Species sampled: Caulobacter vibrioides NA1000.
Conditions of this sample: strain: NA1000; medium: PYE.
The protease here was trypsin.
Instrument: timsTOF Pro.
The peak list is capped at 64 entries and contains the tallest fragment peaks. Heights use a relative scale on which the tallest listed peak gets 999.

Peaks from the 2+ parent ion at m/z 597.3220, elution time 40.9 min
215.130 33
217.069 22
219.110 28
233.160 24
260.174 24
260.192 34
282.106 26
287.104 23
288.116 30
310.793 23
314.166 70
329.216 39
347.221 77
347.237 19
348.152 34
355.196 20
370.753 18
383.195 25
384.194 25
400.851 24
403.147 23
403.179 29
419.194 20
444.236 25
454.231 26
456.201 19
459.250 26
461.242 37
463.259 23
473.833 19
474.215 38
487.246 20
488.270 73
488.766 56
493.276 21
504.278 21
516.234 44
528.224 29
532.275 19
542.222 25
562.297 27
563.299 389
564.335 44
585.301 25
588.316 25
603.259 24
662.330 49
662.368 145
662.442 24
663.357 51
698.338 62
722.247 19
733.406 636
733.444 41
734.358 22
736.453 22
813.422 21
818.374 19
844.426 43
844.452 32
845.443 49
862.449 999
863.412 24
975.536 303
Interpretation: AFIEAVTDSLK
Confidence: very high, 99%
Runners-up: n/a
Modified residues: none
Molecular formula: C54H88N12O18
Matched intensity: 65%
Bonds covered: 6 of 10
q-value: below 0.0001
Protein match: DNA-binding protein HU (hup, B8GX11)
Order taken from the database: A1-F2, T7-S9, L10-K11
Peak labels: 219.110 -> b2, 260.192 -> y2, 329.216 -> y3-18, 403.179 -> internal-VTDS, 461.242 -> b4, 488.270 -> y9^2+, 504.278 -> a5, 532.275 -> b5, 563.299 -> y5, 588.316 -> parent-18^2+, 662.368 -> y6, 733.406 -> y7, 844.452 -> y8-18, 862.449 -> y8, 975.536 -> y9